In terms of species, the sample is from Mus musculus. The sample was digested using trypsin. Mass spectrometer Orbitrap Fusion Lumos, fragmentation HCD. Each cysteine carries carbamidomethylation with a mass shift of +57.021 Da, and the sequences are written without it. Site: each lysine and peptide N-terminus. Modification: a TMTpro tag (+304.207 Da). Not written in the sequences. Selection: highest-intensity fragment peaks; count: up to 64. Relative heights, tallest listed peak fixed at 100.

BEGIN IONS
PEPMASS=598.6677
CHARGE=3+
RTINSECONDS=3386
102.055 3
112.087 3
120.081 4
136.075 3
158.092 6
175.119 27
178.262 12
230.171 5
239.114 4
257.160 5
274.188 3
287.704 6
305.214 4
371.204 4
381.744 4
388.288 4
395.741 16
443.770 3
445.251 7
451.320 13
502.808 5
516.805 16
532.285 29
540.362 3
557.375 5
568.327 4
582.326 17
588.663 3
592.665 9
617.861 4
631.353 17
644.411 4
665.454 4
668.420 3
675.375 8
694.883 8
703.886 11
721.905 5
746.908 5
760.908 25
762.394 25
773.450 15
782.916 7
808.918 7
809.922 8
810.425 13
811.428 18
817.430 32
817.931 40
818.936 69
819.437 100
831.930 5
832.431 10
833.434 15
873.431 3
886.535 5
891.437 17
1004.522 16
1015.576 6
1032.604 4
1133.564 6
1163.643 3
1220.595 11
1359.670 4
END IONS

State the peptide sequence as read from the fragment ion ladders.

The precursor at m/z 598.6677 with charge 3+ has a neutral mass of 1792.981 Da.

y series (read from the C-terminus; start 19.018, water plus a proton):
y1 175.119: +156.101 = R
y2 274.188: +99.069 = V
y4 445.251: +171.063 = tentatively G + N, order unknown
y5 532.285: +87.034 = S
y6 631.353: +99.068 = V
y7 762.394: +131.041 = M
y8 891.437: +129.043 = E
y9 1004.522: +113.085 = L/I
y10 1133.564: +129.042 = E
y11 1220.595: +87.031 = S
From the last y ion to the whole peptide (MH+): 573.39 = tentatively L/I + R, after taking off the terminal +304.21, order unknown

b-ion ladder, read starting at the N-terminus, from a single proton (1.007):
b(n) 1032.604: +1031.597 = a gap that this step does not resolve
b(n) 1163.643: +131.039 = M

What the steps support is (573.39 Da)SELEMVS(171.063 Da)VR; they leave the rest open. I and L are not distinguished.

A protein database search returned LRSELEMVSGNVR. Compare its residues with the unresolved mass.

The gap of 573.39 is (+304.21)-LR, calculated 573.392.
The gap of 171.063 is GN, calculated 171.064.
The peptide's calculated mass is 1792.979 Da.

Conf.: firm
Matched peaks:
175.119: y_1
274.188: y_2
445.251: y_4
532.285: y_5
631.353: y_6
762.394: y_7
891.437: y_8
1004.522: y_9
1133.564: y_10
1220.595: y_11
287.704: b_2++
395.741: b_4++
1032.604: b_6
516.805: b_6++
1163.643: b_7
582.326: b_7++
675.375: b_9++
703.886: b_10++
760.908: b_11++
158.092: y_1-NH3
257.160: y_2-NH3
371.204: y_3-NH3
873.431: y_8-H2O
1359.670: y_12-NH3
557.375: b_2-NH3
644.411: b_3-NH3
773.450: b_4-NH3
886.535: b_5-NH3
443.770: b_5-NH3++
1015.576: b_6-NH3
694.883: b_10-H2O++
592.665: prec-H2O+++
102.055: imm. E
112.087: imm. R-NH3
305.214: intact tag